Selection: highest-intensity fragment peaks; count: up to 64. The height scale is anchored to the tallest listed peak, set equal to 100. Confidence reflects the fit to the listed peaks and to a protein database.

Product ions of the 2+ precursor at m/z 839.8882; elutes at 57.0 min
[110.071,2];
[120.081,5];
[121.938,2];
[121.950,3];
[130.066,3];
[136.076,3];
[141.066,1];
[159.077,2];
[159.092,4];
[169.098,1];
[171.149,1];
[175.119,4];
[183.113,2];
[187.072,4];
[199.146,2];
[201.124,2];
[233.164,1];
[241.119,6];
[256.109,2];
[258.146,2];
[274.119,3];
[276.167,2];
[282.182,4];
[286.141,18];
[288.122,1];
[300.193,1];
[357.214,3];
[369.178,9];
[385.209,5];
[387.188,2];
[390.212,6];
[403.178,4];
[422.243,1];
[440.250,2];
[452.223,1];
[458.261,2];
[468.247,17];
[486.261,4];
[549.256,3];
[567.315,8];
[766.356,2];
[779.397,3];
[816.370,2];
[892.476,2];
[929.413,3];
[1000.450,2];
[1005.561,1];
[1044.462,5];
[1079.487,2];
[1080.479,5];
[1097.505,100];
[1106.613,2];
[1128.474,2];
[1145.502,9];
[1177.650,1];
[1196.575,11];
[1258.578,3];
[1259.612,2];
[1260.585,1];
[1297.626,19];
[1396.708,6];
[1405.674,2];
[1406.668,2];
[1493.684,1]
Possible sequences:
1. WSFLTNNSNYNYR (90%)
Elemental formula: C76H103N21O23; Theoretical neutral mass: 1677.7536 Da; Share of listed intensity explained: 15%; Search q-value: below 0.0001; From protein: Aspartate--tRNA ligase, mitochondrial (MSD1, P15179); Residues: 381-393; Protein's organism: Saccharomyces cerevisiae; Measured neutral mass: 1677.762 Da
Annotated peaks:
[110.071,2] <unassigned>;
[120.081,5] <immonium F>;
[121.938,2] <unassigned>;
[121.950,3] <unassigned>;
[130.066,3] <unassigned>;
[136.076,3] <immonium Y>;
[141.066,1] <unassigned>;
[159.077,2] <unassigned>;
[159.092,4] <immonium W>;
[169.098,1] <unassigned>;
[171.149,1] <unassigned>;
[175.119,4] <y1>;
[183.113,2] <unassigned>;
[187.072,4] <unassigned>;
[199.146,2] <unassigned>;
[201.124,2] <unassigned>;
[233.164,1] <unassigned>;
[241.119,6] <unassigned>;
[256.109,2] <b2-H2O>;
[258.146,2] <unassigned>;
[274.119,3] <b2>;
[276.167,2] <unassigned>;
[282.182,4] <unassigned>;
[286.141,18] <unassigned>;
[288.122,1] <unassigned>;
[300.193,1] <unassigned>;
[357.214,3] <unassigned>;
[369.178,9] <unassigned>;
[385.209,5] <unassigned>;
[387.188,2] <unassigned>;
[390.212,6] <unassigned>;
[403.178,4] <b3-H2O>;
[422.243,1] <unassigned>;
[440.250,2] <unassigned>;
[452.223,1] <y3>;
[458.261,2] <unassigned>;
[468.247,17] <unassigned>;
[486.261,4] <unassigned>;
[549.256,3] <unassigned>;
[567.315,8] <unassigned>;
[766.356,2] <unassigned>;
[779.397,3] <unassigned>;
[816.370,2] <y6>;
[892.476,2] <unassigned>;
[929.413,3] <unassigned>;
[1000.450,2] <unassigned>;
[1005.561,1] <unassigned>;
[1044.462,5] <y8>;
[1079.487,2] <unassigned>;
[1080.479,5] <unassigned>;
[1097.505,100] <unassigned>;
[1106.613,2] <unassigned>;
[1128.474,2] <y9-NH3>;
[1145.502,9] <y9>;
[1177.650,1] <unassigned>;
[1196.575,11] <unassigned>;
[1258.578,3] <y10>;
[1259.612,2] <unassigned>;
[1260.585,1] <unassigned>;
[1297.626,19] <unassigned>;
[1396.708,6] <unassigned>;
[1405.674,2] <y11>;
[1406.668,2] <y11 M+1>;
[1493.684,1] <unassigned>

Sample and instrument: Source organism: Saccharomyces cerevisiae. Sample details: material: mitochondria; genotype: wild type; method: Orbitrap Exploris 480, DDA positive mode. The protein sample was treated with trypsin for digestion. Peptide fragmentation: HCD.